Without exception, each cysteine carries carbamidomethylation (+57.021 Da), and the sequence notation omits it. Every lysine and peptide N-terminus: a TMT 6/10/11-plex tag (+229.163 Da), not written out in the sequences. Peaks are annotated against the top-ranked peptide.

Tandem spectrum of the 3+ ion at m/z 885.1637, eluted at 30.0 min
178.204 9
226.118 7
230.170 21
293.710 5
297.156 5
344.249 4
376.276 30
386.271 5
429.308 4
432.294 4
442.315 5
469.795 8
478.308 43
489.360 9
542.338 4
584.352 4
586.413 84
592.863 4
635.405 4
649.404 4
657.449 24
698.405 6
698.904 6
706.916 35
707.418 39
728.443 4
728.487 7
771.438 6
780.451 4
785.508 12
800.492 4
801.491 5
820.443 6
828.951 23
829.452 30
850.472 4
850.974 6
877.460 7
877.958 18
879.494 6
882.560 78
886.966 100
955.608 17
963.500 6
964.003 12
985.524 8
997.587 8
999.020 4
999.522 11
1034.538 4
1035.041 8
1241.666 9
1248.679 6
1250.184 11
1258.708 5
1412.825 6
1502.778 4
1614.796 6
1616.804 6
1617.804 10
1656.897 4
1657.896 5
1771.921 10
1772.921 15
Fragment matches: 376.276 [y1 +K]; 489.360 [y2 +L]; 586.413 [y3 +P]; 293.710 [y3^2]; 657.449 [y4 +A]; 728.487 [y5 +A]; 785.508 [y6 +G]; 882.560 [y7 +P]; 997.587 [y8 +D]; 1241.666 [y10 +ED]; 386.271 [b1 +R]; 955.608 [b4 +KPD]; 478.308 [b4^2]; 542.338 [b5^2 +Q]; 592.863 [b6^2 +T]; 649.404 [b7^2 +L]; 1412.825 [b8 +D]; 706.916 [b8^2]; 771.438 [b9^2 +E]; 1656.897 [b10 +D]; 828.951 [b10^2]; 1771.921 [b11 +D]; 963.500 [b13^2 +PG]; 999.020 [b14^2 +A]; 1034.538 [b15^2 +A]; 469.795 [b4-17^2]; 584.352 [b6-17^2]; 698.405 [b8-17^2]; 820.443 [b10-17^2]; 877.460 [b11-18^2]; 877.958 [b11-17^2]; 879.494 [precursor-17^3]; 226.118 [internal-PGA]; 297.156 [internal-PGAA]; 230.170 [tag ion]; 698.904 [b8-17^2 iso1]; 707.418 [b8^2 iso1]; 829.452 [b10^2 iso1]; 964.003 [b13^2 iso1]; 1035.041 [b15^2 iso1]; 1657.896 [b10 iso1]; 1772.921 [b11 iso1]
Candidate peptides:
#1 RKPDQTLDEDDPGAAPLK (very high)
Mods: only the fixed ones
Molecular formula: C107[13C]12H196N27[15N]3O37
Calculated mass: 2652.4691 Da
Error: +0.1 ppm
Matched intensity: 74%
Backbone bonds with an ion: 15 of 17
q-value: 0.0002
Precursor neutral mass: 2652.469 Da

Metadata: Taxon: Mus musculus. The sample: run type: fraction series; material: liver; genotype: Hlcs floxed; time: 24 h fasted; tmt mix: eGFP-injected control and iCre-injected Hlcs liver knockout; fraction: 2. Protease for the digest: trypsin. Spectra were acquired by HCD fragmentation; the instrument was Orbitrap Fusion Lumos.